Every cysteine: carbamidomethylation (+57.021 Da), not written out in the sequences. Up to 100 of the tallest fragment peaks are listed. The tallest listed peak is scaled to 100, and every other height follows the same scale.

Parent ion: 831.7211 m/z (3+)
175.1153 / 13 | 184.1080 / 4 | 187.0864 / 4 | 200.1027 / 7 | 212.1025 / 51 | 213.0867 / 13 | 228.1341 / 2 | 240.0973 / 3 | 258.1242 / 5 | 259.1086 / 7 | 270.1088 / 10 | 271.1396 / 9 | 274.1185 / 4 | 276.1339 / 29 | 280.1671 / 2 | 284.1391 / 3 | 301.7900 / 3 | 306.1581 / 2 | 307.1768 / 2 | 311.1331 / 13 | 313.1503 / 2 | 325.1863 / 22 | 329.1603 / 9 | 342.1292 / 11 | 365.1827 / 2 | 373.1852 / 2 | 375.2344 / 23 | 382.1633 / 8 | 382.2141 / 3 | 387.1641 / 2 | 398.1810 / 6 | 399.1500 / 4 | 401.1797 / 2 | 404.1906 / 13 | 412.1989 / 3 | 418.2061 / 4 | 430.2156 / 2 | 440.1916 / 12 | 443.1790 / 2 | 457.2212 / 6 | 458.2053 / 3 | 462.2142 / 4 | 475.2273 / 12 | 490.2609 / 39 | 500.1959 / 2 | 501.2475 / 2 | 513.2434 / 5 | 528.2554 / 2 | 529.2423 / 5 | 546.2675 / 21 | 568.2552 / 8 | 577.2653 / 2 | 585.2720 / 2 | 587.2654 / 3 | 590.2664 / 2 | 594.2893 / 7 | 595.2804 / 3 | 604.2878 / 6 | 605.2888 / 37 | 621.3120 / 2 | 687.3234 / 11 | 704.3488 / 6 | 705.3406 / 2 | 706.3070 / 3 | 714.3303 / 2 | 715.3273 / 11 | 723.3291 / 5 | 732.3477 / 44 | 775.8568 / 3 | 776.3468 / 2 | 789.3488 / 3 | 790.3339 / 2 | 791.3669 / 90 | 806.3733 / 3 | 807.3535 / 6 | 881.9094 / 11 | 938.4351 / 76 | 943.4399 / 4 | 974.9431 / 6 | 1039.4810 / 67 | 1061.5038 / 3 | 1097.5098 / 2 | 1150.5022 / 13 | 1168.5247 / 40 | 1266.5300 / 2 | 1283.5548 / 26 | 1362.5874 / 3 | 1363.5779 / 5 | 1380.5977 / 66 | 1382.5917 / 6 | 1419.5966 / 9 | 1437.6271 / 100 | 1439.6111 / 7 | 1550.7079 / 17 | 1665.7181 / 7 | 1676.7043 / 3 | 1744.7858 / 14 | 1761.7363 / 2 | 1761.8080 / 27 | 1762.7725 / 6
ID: FQQAAWPNLGPDETFWDDTVR (99%)
Chemical formula: C114H157N29O35
Calculated monoisotopic mass: 2492.1397 Da
Explained intensity: 79%
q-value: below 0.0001
Protein match: Fumarate reductase (SMACR_07424, A0A8S8ZMB7)
Residues: 111-131
Taxon: Sordaria macrospora
Labelled peaks: internal PN-CO 184.1080, internal QA 200.1027, internal PN 212.1025, internal PD 213.0867, internal NL 228.1341, b2-H2O 258.1242, b2-NH3 259.1086, internal GPD 270.1088, internal QAA 271.1396, b2 276.1339, internal WP 284.1391, internal PNL 325.1863, internal AAW 329.1603, internal PDE 342.1292, y3 375.2344, b3-NH3 387.1641, internal WPN 398.1810, internal GPDE 399.1500, b3 404.1906, internal PDET 443.1790, b4-H2O 457.2212, b4-NH3 458.2053, b4 475.2273, y4 490.2609, b5-H2O 528.2554, b5-NH3 529.2423, b5 546.2675, internal PNLGPD 594.2893, y5 605.2888, a6 704.3488, b6-H2O 714.3303, b6 732.3477, y13^2 775.8568, y6 791.3669, y7 938.4351, b8 943.4399, y8 1039.4810, y9 1168.5247, y10-NH3 1266.5300, y10 1283.5548, y11-H2O 1362.5874, y11-NH3 1363.5779, y11 1380.5977, y12 1437.6271, y13 1550.7079, y15-NH3 1744.7858, y15 1761.8080

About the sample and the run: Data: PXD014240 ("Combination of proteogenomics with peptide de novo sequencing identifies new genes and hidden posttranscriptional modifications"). The sample material stems from Sordaria macrospora. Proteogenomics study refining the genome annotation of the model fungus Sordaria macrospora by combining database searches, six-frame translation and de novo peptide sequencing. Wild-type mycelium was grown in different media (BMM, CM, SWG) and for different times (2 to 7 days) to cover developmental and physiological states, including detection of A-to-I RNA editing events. The sample: strain: R19027 (wild type); genotype: wild type; genome: PRJNA391581; material: mycelium; time: 7 days; medium: BMM liquid medium; method: trypsin digestion, pH 8. Proteins were cut into peptides with trypsin.